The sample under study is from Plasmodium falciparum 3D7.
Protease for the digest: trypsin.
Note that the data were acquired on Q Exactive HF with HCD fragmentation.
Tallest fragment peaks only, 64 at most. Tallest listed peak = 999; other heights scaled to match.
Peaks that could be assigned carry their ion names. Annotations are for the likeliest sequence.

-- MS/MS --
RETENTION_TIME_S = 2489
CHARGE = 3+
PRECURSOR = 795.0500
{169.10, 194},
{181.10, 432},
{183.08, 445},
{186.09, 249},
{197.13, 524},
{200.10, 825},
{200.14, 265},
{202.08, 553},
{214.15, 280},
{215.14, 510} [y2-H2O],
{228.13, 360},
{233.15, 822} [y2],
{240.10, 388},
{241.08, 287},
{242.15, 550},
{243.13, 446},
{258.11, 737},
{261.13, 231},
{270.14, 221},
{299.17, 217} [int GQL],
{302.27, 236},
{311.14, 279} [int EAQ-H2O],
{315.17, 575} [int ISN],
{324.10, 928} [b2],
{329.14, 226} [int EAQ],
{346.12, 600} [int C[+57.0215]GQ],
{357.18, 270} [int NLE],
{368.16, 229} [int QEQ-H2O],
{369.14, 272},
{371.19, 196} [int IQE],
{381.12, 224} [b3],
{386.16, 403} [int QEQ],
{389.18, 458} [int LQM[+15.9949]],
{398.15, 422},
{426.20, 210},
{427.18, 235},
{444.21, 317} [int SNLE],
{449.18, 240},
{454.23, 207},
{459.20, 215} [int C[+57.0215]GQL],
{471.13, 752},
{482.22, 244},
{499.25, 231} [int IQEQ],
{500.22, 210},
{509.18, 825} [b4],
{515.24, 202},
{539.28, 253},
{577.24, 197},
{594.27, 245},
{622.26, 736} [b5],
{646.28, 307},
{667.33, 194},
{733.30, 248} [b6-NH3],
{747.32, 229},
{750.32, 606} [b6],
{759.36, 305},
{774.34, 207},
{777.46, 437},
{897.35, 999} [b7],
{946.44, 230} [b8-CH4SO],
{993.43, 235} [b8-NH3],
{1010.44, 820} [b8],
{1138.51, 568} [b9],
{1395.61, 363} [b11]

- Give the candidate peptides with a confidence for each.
  YC[+57.0215]GQLQM[+15.9949]IQEQISNLEAQIT (99%)

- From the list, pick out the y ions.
  y2.

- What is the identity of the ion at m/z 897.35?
  mz=897.35; ion=b7; description=the first 7 residues (YCGQLQM), charge 1+

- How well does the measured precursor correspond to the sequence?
  The error is +3.6 ppm, given a calculated m/z of 795.0471.